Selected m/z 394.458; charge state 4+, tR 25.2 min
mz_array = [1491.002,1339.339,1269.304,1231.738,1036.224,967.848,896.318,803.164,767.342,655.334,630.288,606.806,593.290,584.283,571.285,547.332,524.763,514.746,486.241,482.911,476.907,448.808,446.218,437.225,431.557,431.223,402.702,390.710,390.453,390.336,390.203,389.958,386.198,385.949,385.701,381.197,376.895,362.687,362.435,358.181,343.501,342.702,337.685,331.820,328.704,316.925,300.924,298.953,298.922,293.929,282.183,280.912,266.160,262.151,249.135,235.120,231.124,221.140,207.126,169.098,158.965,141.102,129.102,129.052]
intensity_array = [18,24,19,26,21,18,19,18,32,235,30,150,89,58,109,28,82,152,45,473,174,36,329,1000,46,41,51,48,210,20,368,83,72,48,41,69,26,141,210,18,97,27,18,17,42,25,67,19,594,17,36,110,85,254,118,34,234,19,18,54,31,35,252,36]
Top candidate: KHPALHSSRPSDSR (99%)
Modified residues: none
Calculated mass: 1573.8073 Da
Explained intensity: 63%
Protein: Histone-lysine N-methyltransferase, H3 lysine-36 specific (set2, O14026)
Residues: 551-564
Taxon: Schizosaccharomyces pombe
Matched peaks: internal-PA-28 = 141.10, internal-PA = 169.10, internal-HP-28 = 207.13, internal-HP = 235.12, b2-17 = 249.14, y2 = 262.15, b2 = 266.16, internal-PAL = 282.18, b6^2 = 342.70, y9^3 = 343.50, y13^4 = 362.44, y13^4 iso1 = 362.69, y10^3 = 381.20, precursor-18^4 = 389.96, precursor-17^4 = 390.20, precursor-17^4 iso1 = 390.45, y7^2 = 402.70, y12^3 = 437.23, y8^2 = 446.22, y13^3 = 482.91, y9^2 = 514.75, b5 = 547.33, y10^2 = 571.29, y11^2 = 606.81, y12^2 = 655.33

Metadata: The sample comes from Schizosaccharomyces pombe. The sample: strain: h- cwf28-TAP::KanMX4; genotype: Cwf28 C-terminally TAP-tagged; material: tandem affinity purification eluate from cells; treatment: bait: Cwf28-TAP; medium: YE + 5S, 32 °C; extract: tandem affinity purification, tryptic digest. The sample was digested using trypsin. Fragmentation was carried out by HCD, with LTQ Orbitrap Elite as the instrument.